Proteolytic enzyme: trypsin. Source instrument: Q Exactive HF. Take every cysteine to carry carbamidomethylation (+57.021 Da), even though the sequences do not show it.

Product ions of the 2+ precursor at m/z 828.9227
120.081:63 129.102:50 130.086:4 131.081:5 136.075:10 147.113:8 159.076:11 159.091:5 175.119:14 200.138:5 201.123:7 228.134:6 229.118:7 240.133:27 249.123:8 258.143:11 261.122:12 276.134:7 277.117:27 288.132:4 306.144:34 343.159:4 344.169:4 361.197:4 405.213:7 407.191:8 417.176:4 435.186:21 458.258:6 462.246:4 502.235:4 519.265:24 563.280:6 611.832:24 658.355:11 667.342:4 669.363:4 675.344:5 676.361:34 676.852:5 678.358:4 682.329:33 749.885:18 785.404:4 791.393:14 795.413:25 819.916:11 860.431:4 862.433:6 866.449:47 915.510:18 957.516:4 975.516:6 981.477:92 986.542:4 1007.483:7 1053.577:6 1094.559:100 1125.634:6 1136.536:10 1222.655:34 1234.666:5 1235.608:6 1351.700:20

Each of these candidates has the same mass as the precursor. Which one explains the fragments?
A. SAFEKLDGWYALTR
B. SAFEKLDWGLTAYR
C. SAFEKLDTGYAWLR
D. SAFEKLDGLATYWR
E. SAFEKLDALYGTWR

(E)

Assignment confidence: very high, 99%
Peaks accounted for: 175.119 (y1); 361.197 (y2); 462.246 (y3); 519.265 (y4); 682.329 (y5); 795.413 (y6); 866.449 (y7); 981.477 (y8); 1094.559 (y9); 1222.655 (y10); 611.832 (y10^2+); 1351.700 (y11); 749.885 (y12^2+); 785.404 (y13^2+); 159.076 (b2); 306.144 (b3); 435.186 (b4); 563.280 (b5); 676.361 (b6); 791.393 (b7); 862.433 (b8); 975.516 (b9); 344.169 (y2-NH3); 502.235 (y4-NH3); 667.342 (y11-H2O^2+); 288.132 (b3-H2O); 417.176 (b4-H2O); 658.355 (b6-H2O); 131.081 (a2); 407.191 (a4); 819.916 (parent-H2O^2+); 201.123 (internal LD-CO); 229.118 (internal LD); 240.133 (internal EK-H2O); 249.123 (internal FE-CO); 258.143 (internal EK); 277.117 (internal FE); 405.213 (internal FEK); 120.081 (imm. F); 136.075 (imm. Y); 159.091 (imm. W)